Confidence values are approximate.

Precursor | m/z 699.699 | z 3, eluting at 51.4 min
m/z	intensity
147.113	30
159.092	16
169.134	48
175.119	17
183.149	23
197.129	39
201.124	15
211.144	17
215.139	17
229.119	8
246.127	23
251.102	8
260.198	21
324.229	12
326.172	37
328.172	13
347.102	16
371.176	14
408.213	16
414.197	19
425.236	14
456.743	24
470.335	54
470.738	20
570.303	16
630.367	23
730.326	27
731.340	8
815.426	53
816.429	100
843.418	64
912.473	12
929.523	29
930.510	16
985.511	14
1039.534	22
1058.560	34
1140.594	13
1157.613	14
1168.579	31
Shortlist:
  GNRLEC(cam)LPVELGEC(cam)PLLK - 99%
Modifications: carbamidomethylation on C6 and carbamidomethylation on C14; Elemental formula: C90H153N25O28S2; Theoretical neutral mass: 2096.0758 Da; Matched intensity: 83%; Backbone bonds with an ion: 12 of 17; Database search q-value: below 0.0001; Protein match: Volume-regulated anion channel subunit LRRC8A (Lrrc8a, Q80WG5); Position in protein: 763-780; Taxon: Mus musculus; Residues the ladder does not order: G1-R3, L4-E5, G12-E13, P15-L16
Interpreted peaks: 147.113 y1, 260.198 y2, 470.335 y4, 630.367 y5, 816.429 y7, 929.523 y8, 1058.560 y9, 1157.613 y10, 328.172 b3, 570.303 b5, 730.326 b6, 843.418 b7, 470.738 b8++, 1039.534 b9, 1168.579 b10, 912.473 y8-NH3, 456.743 y8-NH3++, 1140.594 y10-NH3, 815.426 a7, 169.134 internal PV-CO, 183.149 internal LP-CO, 197.129 internal PV, 201.124 internal VE-CO, 211.144 internal LP, 229.119 internal VE, 324.229 internal PLL, 326.172 internal PVE, 347.102 internal GEC(cam), 371.176 internal C(cam)LP

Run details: Species sampled: Mus musculus. The study asks how glucose availability shapes the cargo of extracellular vesicles released by gastric cancer cells. GAN-KP mouse gastric cancer cells were cultured in normal glucose, high glucose or long-term high glucose (a model of chronic diabetes), and EVs from the conditioned media were profiled by proteomics and transcriptomics. The sample: strain: GAN-KP gastric cancer cells; material: extracellular vesicles from conditioned medium. The proteins were cleaved with trypsin. Source instrument: Q Exactive.